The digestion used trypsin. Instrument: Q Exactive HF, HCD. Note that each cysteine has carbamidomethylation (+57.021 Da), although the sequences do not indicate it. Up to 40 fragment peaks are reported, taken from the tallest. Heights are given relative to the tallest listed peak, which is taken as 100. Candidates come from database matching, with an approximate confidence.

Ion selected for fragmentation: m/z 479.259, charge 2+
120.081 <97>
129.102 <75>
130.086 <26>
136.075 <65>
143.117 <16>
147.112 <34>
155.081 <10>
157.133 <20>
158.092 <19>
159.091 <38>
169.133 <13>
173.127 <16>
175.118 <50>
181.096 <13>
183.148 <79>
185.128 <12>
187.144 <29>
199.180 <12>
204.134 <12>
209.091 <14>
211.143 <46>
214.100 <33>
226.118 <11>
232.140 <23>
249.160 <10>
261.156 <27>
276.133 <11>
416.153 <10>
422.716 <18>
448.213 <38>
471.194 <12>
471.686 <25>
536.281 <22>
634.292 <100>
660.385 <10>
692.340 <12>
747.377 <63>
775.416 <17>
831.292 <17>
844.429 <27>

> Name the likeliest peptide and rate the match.
LPLWSEGR
Probability correct: 99%

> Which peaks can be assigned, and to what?
634.292 y5; 183.148 a2; 747.377 y6; 175.118 y1; 211.143 b2; 159.091 imm. W; 448.213 y4; 844.429 y7; 232.140 y2; 158.092 y1-NH3; 422.716 y7 2+